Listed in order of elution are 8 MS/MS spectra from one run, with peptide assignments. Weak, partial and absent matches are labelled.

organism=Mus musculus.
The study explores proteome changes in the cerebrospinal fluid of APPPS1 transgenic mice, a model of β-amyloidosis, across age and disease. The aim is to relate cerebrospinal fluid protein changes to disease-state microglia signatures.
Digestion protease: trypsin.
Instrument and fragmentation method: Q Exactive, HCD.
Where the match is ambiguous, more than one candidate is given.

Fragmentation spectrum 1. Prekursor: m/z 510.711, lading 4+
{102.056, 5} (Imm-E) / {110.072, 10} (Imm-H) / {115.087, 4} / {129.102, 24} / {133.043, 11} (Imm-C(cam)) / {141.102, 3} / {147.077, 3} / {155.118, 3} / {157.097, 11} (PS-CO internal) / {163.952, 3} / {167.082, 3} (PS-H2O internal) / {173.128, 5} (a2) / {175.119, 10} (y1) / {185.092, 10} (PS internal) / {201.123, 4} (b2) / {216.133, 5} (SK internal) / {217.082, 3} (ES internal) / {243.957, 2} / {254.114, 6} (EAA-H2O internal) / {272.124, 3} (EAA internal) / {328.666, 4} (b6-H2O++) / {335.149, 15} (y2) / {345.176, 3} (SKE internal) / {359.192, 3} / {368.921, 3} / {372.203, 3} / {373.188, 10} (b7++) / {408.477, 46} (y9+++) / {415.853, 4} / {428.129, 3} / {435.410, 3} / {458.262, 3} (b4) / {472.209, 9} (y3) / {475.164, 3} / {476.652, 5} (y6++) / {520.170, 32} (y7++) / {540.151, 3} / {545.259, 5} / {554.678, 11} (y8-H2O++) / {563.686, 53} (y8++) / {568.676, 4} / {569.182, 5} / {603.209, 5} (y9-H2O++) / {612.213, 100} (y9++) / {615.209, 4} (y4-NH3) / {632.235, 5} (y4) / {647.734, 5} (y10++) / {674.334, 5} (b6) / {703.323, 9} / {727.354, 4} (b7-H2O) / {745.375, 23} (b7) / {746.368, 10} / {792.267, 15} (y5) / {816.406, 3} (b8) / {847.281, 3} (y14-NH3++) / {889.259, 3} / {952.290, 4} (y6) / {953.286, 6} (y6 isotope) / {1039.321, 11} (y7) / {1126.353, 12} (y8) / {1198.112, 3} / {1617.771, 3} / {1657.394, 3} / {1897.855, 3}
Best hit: LSKESEAAPSSC[Carbamidomethyl]C[Carbamidomethyl]C[Carbamidomethyl]HC[Carbamidomethyl]R at M+1 (99%)
Mods: carbamidomethylation on C12, carbamidomethylation on C13, carbamidomethylation on C14 and carbamidomethylation on C16 | Chemical formula: C77H127N27O30S4 | Protein: Selenoprotein P (Selenop, P70274)

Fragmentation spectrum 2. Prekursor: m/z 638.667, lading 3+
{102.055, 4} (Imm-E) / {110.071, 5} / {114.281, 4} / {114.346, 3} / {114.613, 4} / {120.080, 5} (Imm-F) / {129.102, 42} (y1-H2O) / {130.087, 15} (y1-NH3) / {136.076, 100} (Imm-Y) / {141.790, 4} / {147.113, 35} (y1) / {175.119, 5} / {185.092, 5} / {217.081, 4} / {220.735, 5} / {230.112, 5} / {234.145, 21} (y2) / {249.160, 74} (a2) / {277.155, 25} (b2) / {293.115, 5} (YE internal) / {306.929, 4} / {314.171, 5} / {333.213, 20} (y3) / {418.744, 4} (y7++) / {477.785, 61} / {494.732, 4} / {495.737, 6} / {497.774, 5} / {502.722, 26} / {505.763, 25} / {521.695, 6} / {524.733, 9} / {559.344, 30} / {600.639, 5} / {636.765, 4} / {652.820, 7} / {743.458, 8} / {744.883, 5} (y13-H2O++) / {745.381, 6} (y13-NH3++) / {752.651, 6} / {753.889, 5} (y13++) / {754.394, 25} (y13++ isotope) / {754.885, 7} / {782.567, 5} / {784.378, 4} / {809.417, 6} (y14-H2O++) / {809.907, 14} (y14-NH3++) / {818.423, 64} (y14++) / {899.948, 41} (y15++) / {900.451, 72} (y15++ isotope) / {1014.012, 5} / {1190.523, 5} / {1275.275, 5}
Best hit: IYEENDRGVFDKIVSK at M+2 (90%)
Mods: none | Chemical formula: C85H134N22O28 | Protein: Secretogranin-3 (Scg3, P47867)

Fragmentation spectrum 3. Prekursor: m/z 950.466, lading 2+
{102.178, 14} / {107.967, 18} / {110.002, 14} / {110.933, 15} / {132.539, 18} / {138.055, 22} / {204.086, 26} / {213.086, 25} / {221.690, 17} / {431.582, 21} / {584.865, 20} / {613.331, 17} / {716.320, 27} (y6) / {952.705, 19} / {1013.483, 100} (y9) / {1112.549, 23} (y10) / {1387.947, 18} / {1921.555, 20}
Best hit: TSSPDLGQVPLSPDDNQK at M+2 (60%) / another sequence or form (40%)

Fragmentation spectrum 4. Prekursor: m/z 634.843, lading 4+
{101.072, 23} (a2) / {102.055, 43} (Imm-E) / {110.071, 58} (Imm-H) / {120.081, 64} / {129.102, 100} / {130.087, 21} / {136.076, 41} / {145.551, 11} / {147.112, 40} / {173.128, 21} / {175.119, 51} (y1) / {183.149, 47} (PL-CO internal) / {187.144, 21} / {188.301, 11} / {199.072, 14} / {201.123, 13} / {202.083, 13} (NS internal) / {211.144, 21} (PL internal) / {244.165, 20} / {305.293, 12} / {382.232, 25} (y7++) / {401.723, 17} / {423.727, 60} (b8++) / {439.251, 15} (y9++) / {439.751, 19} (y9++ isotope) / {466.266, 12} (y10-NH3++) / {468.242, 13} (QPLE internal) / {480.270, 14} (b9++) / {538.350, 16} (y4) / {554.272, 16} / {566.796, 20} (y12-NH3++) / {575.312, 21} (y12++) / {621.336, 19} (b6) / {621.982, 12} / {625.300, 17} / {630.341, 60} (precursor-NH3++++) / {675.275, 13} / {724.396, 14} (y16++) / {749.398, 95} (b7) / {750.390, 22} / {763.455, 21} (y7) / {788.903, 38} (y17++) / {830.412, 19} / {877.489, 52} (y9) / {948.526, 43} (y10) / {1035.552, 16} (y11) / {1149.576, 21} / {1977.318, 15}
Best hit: GAELHLQPLEGGALNSAGGPGAHILR at M+1 (90%)
Mods: none | Chemical formula: C110H179N35O34

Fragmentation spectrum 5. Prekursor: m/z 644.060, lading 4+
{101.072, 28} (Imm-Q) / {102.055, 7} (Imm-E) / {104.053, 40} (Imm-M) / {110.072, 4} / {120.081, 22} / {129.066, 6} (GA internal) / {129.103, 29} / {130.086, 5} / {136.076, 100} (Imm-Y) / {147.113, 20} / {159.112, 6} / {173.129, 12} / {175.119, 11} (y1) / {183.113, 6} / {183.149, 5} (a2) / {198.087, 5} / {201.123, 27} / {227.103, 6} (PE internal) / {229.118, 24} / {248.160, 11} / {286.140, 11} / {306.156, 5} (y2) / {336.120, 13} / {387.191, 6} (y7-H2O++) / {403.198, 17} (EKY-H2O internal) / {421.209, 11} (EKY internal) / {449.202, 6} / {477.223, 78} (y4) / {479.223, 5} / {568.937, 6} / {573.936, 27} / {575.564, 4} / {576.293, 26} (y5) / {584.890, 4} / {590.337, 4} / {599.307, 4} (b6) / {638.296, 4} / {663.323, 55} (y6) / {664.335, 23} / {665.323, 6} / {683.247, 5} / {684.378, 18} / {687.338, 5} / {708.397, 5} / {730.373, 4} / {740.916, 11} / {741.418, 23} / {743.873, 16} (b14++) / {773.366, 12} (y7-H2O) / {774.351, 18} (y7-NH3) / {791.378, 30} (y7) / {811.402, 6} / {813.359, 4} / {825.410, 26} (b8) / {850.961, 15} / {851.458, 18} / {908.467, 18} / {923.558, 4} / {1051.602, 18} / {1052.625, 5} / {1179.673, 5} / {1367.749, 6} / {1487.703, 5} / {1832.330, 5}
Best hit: LPEGTTPEKYLGAEYMQSVGNMR at M+2 (90%)
Mods: none | Chemical formula: C111H175N29O37S2 | Protein: Serotransferrin (Tf, Q921I1)

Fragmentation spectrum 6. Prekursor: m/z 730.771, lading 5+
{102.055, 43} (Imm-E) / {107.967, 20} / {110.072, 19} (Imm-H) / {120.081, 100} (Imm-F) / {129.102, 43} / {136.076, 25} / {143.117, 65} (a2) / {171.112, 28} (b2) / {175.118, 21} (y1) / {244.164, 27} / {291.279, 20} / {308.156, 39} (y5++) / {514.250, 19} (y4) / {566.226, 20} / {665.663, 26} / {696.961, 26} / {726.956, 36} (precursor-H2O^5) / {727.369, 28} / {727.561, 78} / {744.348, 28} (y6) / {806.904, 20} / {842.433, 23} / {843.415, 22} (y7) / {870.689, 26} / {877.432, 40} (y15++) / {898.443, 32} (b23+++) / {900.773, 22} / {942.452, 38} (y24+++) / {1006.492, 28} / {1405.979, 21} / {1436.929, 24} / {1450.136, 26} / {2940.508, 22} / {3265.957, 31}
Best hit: AVIQHFQEKVESLEQEAANERQQLVETHMAR at M+1 (60%) / AVIQHFQEKVESLEQEAAN[Deamidated]ERQQLVETHMAR (15%) / AVIQHFQEKVESLEQEAANERQ[Deamidated]QLVETHMAR (5%) / another sequence or form (20%)

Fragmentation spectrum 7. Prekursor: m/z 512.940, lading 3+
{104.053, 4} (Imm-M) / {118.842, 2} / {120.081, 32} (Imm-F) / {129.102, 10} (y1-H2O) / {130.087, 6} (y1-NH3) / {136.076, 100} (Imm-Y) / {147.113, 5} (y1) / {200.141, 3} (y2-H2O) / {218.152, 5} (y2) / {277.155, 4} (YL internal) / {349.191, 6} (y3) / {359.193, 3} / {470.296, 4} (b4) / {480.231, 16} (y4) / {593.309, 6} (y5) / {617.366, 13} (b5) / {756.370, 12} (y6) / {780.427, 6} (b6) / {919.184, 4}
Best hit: KELVFYYLMMAK at M+1 (99%)
Mods: none | Chemical formula: C74H114N14O17S2 | Protein: Alpha-2-macroglobulin-P (A2m, Q6GQT1)

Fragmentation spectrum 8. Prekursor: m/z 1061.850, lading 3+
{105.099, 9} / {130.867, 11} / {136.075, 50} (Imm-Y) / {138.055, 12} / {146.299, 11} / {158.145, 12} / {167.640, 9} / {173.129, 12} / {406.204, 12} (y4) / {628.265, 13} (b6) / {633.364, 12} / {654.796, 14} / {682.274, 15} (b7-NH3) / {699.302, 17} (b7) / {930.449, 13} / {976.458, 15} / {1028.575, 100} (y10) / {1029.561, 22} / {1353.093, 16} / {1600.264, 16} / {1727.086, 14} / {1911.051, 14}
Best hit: NGNNVEAPPVYDSYEVEYLPIEGLLSSGR at M+2 (60%) / another sequence or form (40%)